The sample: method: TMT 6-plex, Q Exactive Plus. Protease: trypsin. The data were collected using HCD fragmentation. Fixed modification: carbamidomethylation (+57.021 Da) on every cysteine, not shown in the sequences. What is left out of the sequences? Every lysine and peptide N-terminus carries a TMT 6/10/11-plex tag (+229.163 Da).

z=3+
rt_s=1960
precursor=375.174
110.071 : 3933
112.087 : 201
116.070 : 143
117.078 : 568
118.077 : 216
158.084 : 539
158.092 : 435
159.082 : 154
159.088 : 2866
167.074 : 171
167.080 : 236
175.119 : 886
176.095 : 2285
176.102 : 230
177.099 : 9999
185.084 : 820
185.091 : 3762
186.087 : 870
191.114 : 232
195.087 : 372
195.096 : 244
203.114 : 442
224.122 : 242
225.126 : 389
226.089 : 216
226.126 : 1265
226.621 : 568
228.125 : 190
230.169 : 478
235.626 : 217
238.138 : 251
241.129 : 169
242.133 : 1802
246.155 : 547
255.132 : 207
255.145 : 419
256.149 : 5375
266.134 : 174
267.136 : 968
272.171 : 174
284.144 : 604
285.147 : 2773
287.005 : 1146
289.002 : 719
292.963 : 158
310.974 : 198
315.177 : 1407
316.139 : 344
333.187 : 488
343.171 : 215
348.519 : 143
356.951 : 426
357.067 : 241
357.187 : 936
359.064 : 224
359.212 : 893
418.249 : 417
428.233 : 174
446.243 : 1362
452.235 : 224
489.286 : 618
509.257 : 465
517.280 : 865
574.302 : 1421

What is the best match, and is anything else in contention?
{"ESAGHS[+79.9663]AR": 0.99}

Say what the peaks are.
110.071 [immonium H]; 112.087 [immonium R-NH3]; 158.092 [y1-NH3]; 175.119 [y1]; 226.621 [y4-H3PO4^2+]; 230.169 [intact tag]; 246.155 [y2]; 255.132 [y5-H3PO4^2+]; 315.177 [y3-H3PO4]; 359.212 [b1]; 418.249 [a2]; 428.233 [b2-H2O]; 446.243 [b2]; 452.235 [y4-H3PO4]; 489.286 [a3]; 509.257 [y5-H3PO4]; 517.280 [b3]; 574.302 [b4]

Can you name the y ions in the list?
y1 and y2.

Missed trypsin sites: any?
None were missed.

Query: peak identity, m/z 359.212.
Assignment for m/z 359.212: b1, i.e. the first residue (E), charge 1+.